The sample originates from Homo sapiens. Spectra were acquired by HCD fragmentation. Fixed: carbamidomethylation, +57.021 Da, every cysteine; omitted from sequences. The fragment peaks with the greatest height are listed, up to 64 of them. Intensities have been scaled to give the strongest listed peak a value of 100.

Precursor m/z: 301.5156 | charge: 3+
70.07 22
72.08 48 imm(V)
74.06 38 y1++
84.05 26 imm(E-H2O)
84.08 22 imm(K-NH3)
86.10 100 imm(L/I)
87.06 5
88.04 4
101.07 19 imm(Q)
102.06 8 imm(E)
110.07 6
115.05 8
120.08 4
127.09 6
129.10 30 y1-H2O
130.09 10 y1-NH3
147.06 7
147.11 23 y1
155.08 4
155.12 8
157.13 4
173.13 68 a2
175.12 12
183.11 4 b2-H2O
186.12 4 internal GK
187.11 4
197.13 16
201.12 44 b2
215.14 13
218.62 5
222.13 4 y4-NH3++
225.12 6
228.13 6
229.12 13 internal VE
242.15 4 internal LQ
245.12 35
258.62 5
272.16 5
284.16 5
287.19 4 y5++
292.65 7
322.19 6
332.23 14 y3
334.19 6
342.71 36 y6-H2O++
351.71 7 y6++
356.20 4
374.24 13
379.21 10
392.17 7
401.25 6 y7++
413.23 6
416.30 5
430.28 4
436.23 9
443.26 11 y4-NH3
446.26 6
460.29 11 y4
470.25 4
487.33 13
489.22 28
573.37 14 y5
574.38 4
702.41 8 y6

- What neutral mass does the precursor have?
  By the relation M = (m/z − 1.00728) × 3, M is 901.525 Da.

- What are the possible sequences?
  TVELQGKK 99%

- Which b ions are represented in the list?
  b2.

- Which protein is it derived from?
  Ras-related protein Rab-10 (RAB10, P61026), residues 50 to 57.

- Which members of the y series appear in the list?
  y1, y3, y4, y5, y6 and y7.

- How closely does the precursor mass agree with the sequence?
  Calculated m/z: 301.5150; error: +1.9 ppm.